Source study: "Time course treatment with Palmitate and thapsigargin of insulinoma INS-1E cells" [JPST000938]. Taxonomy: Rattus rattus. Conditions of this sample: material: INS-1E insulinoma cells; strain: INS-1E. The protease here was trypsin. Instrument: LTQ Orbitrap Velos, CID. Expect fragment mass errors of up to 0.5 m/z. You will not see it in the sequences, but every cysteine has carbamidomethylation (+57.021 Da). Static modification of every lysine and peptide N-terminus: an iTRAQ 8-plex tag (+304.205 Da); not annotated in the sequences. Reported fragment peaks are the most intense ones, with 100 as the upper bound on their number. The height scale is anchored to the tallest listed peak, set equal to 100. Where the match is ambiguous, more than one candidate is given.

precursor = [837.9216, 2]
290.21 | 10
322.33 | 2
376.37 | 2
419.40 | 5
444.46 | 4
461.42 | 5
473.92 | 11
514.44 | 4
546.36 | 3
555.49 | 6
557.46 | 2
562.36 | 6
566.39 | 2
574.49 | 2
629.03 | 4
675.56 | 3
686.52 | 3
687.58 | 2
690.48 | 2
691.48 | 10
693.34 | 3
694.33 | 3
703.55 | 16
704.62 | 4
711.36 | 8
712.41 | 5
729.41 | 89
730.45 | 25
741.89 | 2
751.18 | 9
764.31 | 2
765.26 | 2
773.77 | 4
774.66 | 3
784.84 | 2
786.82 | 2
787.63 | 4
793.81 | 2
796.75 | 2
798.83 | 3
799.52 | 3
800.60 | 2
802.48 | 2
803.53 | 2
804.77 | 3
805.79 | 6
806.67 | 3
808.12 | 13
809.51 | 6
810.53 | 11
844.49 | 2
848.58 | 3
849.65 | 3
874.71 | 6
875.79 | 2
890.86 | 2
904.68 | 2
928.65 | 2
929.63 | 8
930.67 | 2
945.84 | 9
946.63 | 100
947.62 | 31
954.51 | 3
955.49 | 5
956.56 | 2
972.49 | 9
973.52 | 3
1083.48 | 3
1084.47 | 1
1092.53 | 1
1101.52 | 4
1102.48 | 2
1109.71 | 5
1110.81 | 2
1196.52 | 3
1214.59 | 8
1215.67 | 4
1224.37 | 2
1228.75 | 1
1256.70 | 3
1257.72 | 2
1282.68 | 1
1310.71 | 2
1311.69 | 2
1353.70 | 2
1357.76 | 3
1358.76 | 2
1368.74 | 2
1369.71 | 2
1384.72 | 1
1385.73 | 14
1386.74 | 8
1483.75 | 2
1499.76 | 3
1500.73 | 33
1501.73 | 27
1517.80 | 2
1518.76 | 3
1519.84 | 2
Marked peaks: 946.63 = b5 | 729.41 = y5 | 1500.73 = b9 | 947.62 = b5 isotope | 1501.73 = b9 isotope | 730.45 = y5 isotope | 703.55 = b3 | 1385.73 = b8 | 473.92 = b5++ | 290.21 = y2 | 751.18 = b9++ | 972.49 = y7 | 1386.74 = b8 isotope | 1214.59 = y9 | 929.63 = b5-NH3 | 711.36 = y5-H2O | 461.42 = b1 | 419.40 = y3 | 955.49 = y7-NH3 | 1109.71 = b6 | 1101.52 = y8 | 1215.67 = y9 isotope | 704.62 = b3 isotope | 973.52 = y7 isotope | 1256.70 = b7 | 1083.48 = y8-H2O | 954.51 = y7-H2O | 675.56 = a3 | 686.52 = b3-NH3 | 1357.76 = a8 | 1196.52 = y9-H2O | 574.49 = b2 | 1483.75 = b9-NH3 | 930.67 = b5-NH3 isotope | 1110.81 = b6 isotope | 557.46 = b2-NH3 | 1102.48 = y8 isotope | 956.56 = y7-NH3 isotope | 1257.72 = b7 isotope | 687.58 = b3-NH3 isotope
Possible identities:
1) RIEQDYFEDR (prob. 99%)
Formula: C66[13C]7H111N20[15N]O24
Theoretical neutral mass: 1673.8316 Da
Precursor mass error: -1.8 ppm
Share of listed intensity explained: 71%
Bonds covered: 8 of 9
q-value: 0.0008
Protein: Metaxin-2 (Mtx2, F7FAZ7)
Residues whose order the peaks leave open: Q4-D5